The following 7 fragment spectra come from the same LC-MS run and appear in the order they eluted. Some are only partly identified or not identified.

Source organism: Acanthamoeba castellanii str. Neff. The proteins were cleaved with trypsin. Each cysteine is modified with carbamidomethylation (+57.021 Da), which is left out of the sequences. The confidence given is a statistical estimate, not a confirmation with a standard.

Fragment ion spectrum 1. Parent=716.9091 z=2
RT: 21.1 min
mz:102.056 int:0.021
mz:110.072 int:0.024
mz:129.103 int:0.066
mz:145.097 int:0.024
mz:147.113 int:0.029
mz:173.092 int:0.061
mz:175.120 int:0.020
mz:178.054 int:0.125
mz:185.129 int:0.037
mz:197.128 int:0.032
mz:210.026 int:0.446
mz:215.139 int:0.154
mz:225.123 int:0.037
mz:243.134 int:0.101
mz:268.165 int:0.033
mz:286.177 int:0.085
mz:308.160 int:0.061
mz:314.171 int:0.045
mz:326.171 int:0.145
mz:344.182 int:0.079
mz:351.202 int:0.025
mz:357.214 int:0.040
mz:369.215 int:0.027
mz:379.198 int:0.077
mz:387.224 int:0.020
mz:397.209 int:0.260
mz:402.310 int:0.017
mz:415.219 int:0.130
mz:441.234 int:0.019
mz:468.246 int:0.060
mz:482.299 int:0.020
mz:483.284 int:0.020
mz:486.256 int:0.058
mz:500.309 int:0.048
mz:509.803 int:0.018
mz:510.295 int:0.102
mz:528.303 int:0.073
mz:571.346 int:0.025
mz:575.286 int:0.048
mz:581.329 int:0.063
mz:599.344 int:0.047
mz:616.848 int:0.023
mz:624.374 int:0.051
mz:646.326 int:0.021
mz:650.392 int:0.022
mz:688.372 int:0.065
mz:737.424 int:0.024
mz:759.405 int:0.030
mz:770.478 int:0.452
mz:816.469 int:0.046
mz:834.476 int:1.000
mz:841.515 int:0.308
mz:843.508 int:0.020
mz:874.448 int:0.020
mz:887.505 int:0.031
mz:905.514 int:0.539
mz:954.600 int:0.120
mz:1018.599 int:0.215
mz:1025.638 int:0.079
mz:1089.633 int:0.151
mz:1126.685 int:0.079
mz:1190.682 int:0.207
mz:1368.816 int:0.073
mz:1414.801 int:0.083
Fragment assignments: y1 147.113 | y3 402.310 | y5 650.392 | y6 737.424 | y6++ 369.215 | y7 834.476 | y8 905.514 | y9 1018.599 | y9++ 509.803 | y10 1089.633 | y11 1190.682 | b2 243.134 | b3 344.182 | b4 415.219 | b5 528.303 | b6 599.344 | y1-H2O 129.103 | y7-CH4SO 770.478 | y7-H2O 816.469 | y8-CH4SO 841.515 | y8-H2O 887.505 | y9-CH4SO 954.600 | y10-CH4SO 1025.638 | y11-CH4SO 1126.685 | b2-H2O 225.123 | b3-H2O 326.171 | b4-H2O 397.209 | b5-H2O 510.295 | b6-H2O 581.329 | a1 102.056 | a2 215.139 | a4 387.224 | a5 500.309 | a6 571.346 | internal-TA-CO 145.097 | internal-TA 173.092 | internal-AL 185.129 | internal-LTA-H2O 268.165 | internal-LTA 286.177 | internal-TALA 357.214 | internal-PSTM[Oxidation]K[Methyl] 575.286 | internal-PSTM[Oxidation]K[Methyl]I 688.372
Candidate sequences: {"ELTALAPSTM[Oxidation]K[Methyl]IK": 0.85}
Formula: C63H113N15O20S
Neutral mass: 1431.804 Da

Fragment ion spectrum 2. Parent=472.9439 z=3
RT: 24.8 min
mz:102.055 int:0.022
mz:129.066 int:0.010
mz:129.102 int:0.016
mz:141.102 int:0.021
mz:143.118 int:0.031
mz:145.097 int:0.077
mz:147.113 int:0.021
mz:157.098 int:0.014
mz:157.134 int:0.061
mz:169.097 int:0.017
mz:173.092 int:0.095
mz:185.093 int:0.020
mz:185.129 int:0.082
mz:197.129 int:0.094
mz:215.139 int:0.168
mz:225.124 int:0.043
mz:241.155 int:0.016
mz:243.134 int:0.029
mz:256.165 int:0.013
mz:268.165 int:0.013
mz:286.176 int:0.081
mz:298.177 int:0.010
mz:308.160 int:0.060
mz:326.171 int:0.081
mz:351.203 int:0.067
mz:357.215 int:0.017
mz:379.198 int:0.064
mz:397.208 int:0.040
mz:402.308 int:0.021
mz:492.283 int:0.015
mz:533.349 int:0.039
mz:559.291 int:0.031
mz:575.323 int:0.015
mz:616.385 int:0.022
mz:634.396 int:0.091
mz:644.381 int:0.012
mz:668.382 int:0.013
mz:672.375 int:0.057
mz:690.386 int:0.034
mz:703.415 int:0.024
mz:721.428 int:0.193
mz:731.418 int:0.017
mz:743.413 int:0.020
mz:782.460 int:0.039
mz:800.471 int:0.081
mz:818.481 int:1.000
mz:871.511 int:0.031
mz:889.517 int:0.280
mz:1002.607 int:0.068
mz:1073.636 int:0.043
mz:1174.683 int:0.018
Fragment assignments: y1 147.113 | y3 402.308 | y4 533.349 | y5 634.396 | y6 721.428 | y7 818.481 | y8 889.517 | y9 1002.607 | y10 1073.636 | y11 1174.683 | b2 243.134 | y1-H2O 129.102 | y5-H2O 616.385 | y6-H2O 703.415 | y7-H2O 800.471 | y8-H2O 871.511 | b2-H2O 225.124 | b3-H2O 326.171 | b4-H2O 397.208 | a1 102.055 | a2 215.139 | internal-AP-CO 141.102 | internal-TA-CO 145.097 | internal-PS-CO 157.098 | internal-AL-CO 157.134 | internal-AP 169.097 | internal-TA 173.092 | internal-PS 185.093 | internal-AL 185.129 | internal-ALA 256.165 | internal-LTA-H2O 268.165 | internal-LTA 286.176 | internal-TALA 357.215 | internal-PSTMK[Methyl] 559.291 | internal-PSTMK[Methyl]I 672.375
Candidate sequences: {"ELTALAPSTMK[Methyl]IK": 0.85}
Formula: C63H113N15O19S
Neutral mass: 1415.810 Da

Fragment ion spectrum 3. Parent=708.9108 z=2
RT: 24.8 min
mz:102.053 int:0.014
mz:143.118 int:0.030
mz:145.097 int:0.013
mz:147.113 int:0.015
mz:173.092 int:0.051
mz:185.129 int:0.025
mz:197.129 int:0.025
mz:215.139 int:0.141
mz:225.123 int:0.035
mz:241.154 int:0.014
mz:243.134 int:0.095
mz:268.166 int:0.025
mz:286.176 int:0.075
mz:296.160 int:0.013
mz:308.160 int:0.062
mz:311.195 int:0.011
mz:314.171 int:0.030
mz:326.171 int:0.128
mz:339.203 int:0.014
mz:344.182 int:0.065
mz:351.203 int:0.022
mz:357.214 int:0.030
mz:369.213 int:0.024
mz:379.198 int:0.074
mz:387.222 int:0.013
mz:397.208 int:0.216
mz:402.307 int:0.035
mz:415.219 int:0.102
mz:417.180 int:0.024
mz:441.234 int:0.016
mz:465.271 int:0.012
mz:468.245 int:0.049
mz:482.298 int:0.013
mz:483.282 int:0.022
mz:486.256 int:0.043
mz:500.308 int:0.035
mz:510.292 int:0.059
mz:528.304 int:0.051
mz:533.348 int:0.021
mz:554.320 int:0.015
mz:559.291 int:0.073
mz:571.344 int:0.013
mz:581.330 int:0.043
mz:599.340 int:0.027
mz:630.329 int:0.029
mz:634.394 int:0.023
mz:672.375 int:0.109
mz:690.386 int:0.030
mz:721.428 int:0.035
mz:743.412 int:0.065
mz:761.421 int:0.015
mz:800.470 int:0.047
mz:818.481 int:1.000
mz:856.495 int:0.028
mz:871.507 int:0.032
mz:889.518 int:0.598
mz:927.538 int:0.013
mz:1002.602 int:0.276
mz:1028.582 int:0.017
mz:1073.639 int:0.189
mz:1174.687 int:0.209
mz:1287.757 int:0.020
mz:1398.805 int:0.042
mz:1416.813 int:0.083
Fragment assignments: y1 147.113 | y3 402.307 | y4 533.348 | y5 634.394 | y6 721.428 | y7 818.481 | y8 889.518 | y9 1002.602 | y10 1073.639 | y11 1174.687 | b2 243.134 | b3 344.182 | b4 415.219 | b5 528.304 | b6 599.340 | y7-H2O 800.470 | y8-H2O 871.507 | b2-H2O 225.123 | b3-H2O 326.171 | b4-H2O 397.208 | b5-H2O 510.292 | b6-H2O 581.330 | a1 102.053 | a2 215.139 | a4 387.222 | a5 500.308 | a6 571.344 | precursor 1416.813 | internal-TA-CO 145.097 | internal-TA 173.092 | internal-AL 185.129 | internal-LTA-H2O 268.166 | internal-LTA 286.176 | internal-TALA 357.214 | internal-LAPS 369.213 | internal-PSTM 417.180 | internal-PSTMK[Methyl] 559.291 | internal-PSTMK[Methyl]I 672.375
Candidate sequences: {"ELTALAPSTMK[Methyl]IK": 0.80, "ELTALAPSTMKIK[Methyl]": 0.05}
Neutral mass: 1415.807 Da

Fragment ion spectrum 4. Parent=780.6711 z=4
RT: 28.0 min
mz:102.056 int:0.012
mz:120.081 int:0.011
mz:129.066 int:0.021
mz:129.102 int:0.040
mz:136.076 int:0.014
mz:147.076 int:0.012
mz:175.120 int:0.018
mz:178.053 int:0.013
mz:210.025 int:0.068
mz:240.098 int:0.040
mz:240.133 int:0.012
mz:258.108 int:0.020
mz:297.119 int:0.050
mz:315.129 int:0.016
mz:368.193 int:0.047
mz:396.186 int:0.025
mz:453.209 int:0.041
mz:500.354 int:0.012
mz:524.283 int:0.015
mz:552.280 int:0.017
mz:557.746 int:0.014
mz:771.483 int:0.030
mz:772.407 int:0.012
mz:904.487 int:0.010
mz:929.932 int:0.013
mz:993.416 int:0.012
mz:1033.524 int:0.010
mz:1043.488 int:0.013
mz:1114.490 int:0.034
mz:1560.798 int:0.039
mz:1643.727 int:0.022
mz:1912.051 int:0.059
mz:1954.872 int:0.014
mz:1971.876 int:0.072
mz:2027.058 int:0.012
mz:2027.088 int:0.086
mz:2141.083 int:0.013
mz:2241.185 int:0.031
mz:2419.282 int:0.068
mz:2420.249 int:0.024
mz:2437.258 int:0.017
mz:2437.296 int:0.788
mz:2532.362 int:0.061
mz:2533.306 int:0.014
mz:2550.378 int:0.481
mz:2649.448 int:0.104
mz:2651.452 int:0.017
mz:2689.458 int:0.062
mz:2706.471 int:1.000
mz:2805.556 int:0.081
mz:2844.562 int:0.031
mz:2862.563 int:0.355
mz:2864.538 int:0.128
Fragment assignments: nothing assigned
Candidate sequences: no reliable match
Neutral mass: 3118.655 Da

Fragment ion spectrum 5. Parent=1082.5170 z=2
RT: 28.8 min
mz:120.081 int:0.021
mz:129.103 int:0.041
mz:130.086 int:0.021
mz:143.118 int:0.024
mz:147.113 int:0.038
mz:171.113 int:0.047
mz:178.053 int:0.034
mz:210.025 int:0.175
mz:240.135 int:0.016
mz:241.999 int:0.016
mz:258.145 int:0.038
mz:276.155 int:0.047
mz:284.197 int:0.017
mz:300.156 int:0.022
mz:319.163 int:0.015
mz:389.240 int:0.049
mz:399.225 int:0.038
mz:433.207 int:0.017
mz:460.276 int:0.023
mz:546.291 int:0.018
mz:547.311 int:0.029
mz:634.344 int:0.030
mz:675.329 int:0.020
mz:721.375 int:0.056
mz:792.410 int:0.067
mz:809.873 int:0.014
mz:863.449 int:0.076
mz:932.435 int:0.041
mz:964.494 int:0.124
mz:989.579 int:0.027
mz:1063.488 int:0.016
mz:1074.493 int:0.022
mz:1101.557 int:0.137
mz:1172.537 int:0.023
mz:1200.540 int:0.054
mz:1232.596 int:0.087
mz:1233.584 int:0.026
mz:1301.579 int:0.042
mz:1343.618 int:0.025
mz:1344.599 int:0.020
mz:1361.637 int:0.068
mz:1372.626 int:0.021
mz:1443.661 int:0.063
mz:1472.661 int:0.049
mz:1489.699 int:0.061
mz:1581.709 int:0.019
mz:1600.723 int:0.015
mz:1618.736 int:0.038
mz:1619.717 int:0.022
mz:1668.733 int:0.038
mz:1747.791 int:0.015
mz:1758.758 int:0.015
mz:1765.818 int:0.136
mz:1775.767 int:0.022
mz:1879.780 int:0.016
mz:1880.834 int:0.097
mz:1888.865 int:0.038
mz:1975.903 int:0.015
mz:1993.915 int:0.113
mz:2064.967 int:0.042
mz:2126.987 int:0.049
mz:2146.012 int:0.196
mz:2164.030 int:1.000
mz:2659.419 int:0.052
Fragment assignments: y1 147.113 | y2 276.155 | y3 389.240 | y4 460.276 | y5 547.311 | y6 634.344 | y7 721.375 | y8 792.410 | y9 863.449 | y10 964.494 | y11 1101.557 | y12 1232.596 | y13 1361.637 | y14 1489.699 | y15 1618.736 | y15++ 809.873 | y16 1765.818 | y17 1880.834 | y18 1993.915 | y19 2064.967 | b2 171.113 | b3 284.197 | b4 399.225 | b5 546.291 | b6 675.329 | b8 932.435 | b9 1063.488 | b10 1200.540 | b11 1301.579 | b12 1372.626 | b13 1443.661 | b18 1888.865 | y1-H2O 129.103 | y1-NH3 130.086 | y2-H2O 258.145 | y13-H2O 1343.618 | y13-NH3 1344.599 | y14-NH3 1472.661 | y16-H2O 1747.791 | y18-H2O 1975.903 | b17-NH3 1758.758 | a2 143.118 | a10 1172.537 | precursor 2164.030 | internal-ALD 300.156 | Imm-F 120.081
Candidate sequences: {"VALDFEQEMHTAASSSALEK": 0.99}
Formula: C92H146N24O34S
Neutral mass: 2163.019 Da

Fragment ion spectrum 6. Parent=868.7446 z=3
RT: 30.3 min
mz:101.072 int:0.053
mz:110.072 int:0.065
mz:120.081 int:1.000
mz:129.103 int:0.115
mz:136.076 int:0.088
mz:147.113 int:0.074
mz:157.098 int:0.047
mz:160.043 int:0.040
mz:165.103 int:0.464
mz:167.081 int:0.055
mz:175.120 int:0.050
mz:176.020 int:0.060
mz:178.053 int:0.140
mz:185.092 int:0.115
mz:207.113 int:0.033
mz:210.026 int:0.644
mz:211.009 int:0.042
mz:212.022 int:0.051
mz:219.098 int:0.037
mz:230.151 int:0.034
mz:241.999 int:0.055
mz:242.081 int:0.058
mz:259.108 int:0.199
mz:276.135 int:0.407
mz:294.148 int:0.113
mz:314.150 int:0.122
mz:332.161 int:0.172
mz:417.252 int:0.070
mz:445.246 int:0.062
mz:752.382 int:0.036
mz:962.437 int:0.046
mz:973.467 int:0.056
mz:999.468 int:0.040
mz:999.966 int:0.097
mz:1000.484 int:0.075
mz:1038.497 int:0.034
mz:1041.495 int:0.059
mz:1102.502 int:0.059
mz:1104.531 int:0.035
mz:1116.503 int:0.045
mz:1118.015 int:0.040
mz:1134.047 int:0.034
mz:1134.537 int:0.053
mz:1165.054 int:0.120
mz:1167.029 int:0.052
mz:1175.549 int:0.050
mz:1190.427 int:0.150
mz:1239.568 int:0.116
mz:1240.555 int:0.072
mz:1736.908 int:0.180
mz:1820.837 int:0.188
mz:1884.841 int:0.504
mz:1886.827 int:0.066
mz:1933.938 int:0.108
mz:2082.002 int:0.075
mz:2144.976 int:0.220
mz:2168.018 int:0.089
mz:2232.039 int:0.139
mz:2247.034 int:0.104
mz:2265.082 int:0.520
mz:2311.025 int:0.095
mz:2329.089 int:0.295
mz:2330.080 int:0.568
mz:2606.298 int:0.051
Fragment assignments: y1 147.113 | y2 294.148 | y8 973.467 | y9 1102.502 | y10 1239.568 | y17 1884.841 | y18++ 999.468 | y19 2144.976 | y20 2232.039 | y21 2329.089 | y21++ 1165.054 | b2 276.135 | y1-H2O 129.103 | y2-CH4SO 230.151 | y18-CH4SO 1933.938 | y21-CH4SO 2265.082 | b2-NH3 259.108 | internal-PS-CO 157.098 | internal-PS-H2O 167.081 | internal-PS 185.092 | internal-PSF-H2O 314.150 | internal-PSF 332.161 | internal-PSFL 445.246 | Imm-Q 101.072 | Imm-H 110.072 | Imm-F 120.081 | Imm-Y 136.076 | y21 iso1 2330.080
Candidate sequences: {"FQPSFLGMESAGIHETTYNSIM[Oxidation]K": 0.90}
Formula: C115H174N28O37S2
Neutral mass: 2603.212 Da

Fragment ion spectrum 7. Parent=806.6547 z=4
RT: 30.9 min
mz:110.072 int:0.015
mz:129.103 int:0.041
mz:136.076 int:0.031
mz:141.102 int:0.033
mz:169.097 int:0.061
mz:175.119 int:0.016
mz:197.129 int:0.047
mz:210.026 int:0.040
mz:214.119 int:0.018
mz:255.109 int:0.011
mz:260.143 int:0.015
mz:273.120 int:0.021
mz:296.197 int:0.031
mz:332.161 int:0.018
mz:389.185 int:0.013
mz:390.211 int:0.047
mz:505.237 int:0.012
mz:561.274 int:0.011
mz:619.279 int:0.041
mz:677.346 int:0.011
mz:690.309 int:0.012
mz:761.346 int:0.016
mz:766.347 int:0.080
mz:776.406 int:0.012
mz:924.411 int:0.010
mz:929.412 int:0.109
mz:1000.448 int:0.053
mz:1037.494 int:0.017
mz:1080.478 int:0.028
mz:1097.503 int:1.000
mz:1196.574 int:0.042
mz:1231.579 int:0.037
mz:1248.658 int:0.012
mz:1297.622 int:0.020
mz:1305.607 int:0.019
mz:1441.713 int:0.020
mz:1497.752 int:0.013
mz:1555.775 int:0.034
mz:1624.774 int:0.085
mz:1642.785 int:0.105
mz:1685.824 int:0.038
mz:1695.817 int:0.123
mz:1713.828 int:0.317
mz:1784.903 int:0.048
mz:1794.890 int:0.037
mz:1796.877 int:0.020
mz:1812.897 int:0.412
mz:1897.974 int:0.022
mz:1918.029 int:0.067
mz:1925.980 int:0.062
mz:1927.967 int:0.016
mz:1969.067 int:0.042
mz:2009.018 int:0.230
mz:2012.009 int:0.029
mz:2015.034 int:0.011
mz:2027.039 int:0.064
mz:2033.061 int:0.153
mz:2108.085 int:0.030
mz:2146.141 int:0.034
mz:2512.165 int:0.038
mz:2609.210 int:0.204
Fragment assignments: y1 175.119 | y3 390.211 | y4 505.237 | y5 619.279 | y6 766.347 | y7 929.412 | y8 1000.448 | y9 1097.503 | y10 1196.574 | y11 1297.622 | b2 260.143 | b3 389.185 | b5 561.274 | b6 690.309 | b7 761.346 | b8 924.411 | b9 1037.494 | b11 1231.579 | b13 1441.713 | b14 1555.775 | b15 1642.785 | b16 1713.828 | b17 1812.897 | b18 1925.980 | b19 2027.039 | y9-NH3 1080.478 | b15-H2O 1624.774 | b16-H2O 1695.817 | b17-H2O 1794.890 | b19-H2O 2009.018 | b20-H2O 2108.085 | a16 1685.824 | a17 1784.903 | a18 1897.974 | internal-PA-CO 141.102 | internal-PA 169.097 | internal-VP 197.129 | internal-NSA-H2O 255.109 | internal-NSA 273.120 | internal-PAY 332.161 | Imm-H 110.072 | Imm-Y 136.076
Candidate sequences: {"MKETAEAYLGHPINSAVITVPAYFNDSQR picked at isotope +1": 0.99}
Formula: C143H220N38O45S
From protein: High molecular weight heat shock protein (ACA1_387860, L8GG56)
Neutral mass: 3222.590 Da (M+1 peak)